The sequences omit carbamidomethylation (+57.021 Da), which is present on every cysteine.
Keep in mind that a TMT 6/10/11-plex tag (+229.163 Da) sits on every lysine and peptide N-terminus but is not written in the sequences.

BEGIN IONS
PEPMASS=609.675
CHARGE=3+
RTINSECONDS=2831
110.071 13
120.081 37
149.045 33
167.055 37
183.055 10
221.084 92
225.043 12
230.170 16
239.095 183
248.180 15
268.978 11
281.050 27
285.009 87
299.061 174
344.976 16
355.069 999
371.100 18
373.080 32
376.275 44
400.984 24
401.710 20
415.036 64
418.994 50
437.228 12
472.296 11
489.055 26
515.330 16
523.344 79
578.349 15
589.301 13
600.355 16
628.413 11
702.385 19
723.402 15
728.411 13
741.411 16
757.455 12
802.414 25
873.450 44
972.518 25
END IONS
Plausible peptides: {"ETELPDGVEIGAVLR": 0.85}
Mods: only the fixed ones
Elemental formula: C77[13C]4H136N19[15N]O27
Theoretical neutral mass: 1825.9988 Da
Share of listed intensity explained: 4%
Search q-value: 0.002
From protein: Peptidyl-prolyl cis-trans isomerase (DQK91_18360, A0A6P1ZF70)
Residues: 82-96
Organism: Oceanidesulfovibrio marinus
Measured neutral mass: 1826.003 Da
Residues the ladder does not order: E1-E3, P5-V8, G11-R15
Peak labels: {"515.330": "y5", "628.413": "y6", "757.455": "y7", "589.301": "b3", "702.385": "b4", "230.170": "cleaved tag"}

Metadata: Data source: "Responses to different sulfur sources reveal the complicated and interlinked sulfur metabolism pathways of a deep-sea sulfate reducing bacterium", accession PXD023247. The sample under study is from Oceanidesulfovibrio marinus. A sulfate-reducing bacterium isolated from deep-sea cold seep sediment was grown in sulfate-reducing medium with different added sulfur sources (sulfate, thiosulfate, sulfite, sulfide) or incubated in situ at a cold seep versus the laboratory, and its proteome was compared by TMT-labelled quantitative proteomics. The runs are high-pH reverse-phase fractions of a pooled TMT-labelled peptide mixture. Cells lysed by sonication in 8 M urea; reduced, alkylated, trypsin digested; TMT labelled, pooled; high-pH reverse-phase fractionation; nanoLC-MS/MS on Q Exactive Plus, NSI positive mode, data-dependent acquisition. Recorded for this sample: run type: fraction series; strain: CS1; material: cells. The protease used was trypsin. Instrument and fragmentation method: Q Exactive Plus, HCD.